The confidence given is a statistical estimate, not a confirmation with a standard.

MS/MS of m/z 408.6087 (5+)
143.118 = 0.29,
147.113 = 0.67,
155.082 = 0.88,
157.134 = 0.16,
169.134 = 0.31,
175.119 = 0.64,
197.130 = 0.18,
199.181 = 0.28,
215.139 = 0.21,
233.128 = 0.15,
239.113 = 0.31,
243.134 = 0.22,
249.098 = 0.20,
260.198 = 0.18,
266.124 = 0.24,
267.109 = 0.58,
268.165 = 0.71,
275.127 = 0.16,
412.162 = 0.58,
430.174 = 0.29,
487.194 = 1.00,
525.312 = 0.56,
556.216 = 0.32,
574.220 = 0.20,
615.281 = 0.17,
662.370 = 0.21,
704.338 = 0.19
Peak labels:
y1: 147.11
y2: 260.20
y4: 525.31
y5: 662.37
b2: 267.11
b3: 430.17
b4: 487.19
b5: 574.22
b2-H2O: 249.10
b3-H2O: 412.16
b5-H2O: 556.22
a2: 239.11
internal PG: 155.08
internal LE-CO: 215.14
internal LE: 243.13
internal HQ: 266.12
internal PGI: 268.17
internal HH: 275.13
Ranking:
#1 HEYGSPGILEFFHHQLK	99%
Molecular formula: C96H135N25O25 | Error: +0.5 ppm | Share of listed intensity explained: 76% | Order not fixed by the main ion series: H1-E2, P6-F12, H14-Q15

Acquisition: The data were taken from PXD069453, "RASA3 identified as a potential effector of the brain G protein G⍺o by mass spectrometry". Material from Mus musculus was analysed. The peptides come from proteins digested with trypsin. Acquisition instrument: Q Exactive Plus.